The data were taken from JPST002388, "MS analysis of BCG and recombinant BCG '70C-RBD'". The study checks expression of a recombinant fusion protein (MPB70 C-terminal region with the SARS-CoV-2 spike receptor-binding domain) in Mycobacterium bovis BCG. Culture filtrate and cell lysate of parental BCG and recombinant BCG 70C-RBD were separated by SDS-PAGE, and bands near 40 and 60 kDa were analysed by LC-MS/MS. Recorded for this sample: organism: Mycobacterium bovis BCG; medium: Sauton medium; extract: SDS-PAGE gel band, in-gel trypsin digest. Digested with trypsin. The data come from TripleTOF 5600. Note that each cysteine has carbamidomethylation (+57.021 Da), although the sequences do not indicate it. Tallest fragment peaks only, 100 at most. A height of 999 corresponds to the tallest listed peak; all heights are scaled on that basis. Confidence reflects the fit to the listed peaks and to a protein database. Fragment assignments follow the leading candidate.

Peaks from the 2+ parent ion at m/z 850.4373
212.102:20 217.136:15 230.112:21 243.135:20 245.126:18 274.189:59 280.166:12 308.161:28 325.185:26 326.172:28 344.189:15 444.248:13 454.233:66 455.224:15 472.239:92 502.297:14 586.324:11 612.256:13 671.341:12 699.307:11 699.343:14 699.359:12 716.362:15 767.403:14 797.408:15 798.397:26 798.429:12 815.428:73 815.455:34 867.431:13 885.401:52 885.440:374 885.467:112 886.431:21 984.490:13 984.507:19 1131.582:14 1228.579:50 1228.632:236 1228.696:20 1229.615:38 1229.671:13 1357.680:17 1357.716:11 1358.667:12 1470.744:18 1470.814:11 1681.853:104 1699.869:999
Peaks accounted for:
y2: 274.189
y4: 502.297
y9: 885.440
y10: 984.507
y11: 1131.582
y12: 1228.632
y13: 1357.680
y14: 1470.744
b2: 230.112
b4: 472.239
b6: 716.362
b7: 815.428
y9-18: 867.431
b2-18: 212.102
b3-18: 325.185
b3-17: 326.172
b4-18: 454.233
b6-17: 699.343
b7-18: 797.408
b7-17: 798.397
a4: 444.248
p: 1699.869
internal LE: 243.135
internal PF: 245.126
Match: QTLEPFVPGGGDLDVR, confident
Modified residues: none
Chemical formula: C75H118N20O25
Monoisotopic mass: 1698.8577 Da
Mass error: +1.4 ppm
Cleavages seen: 8 of 15
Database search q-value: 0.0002
Precursor neutral mass: 1698.860 Da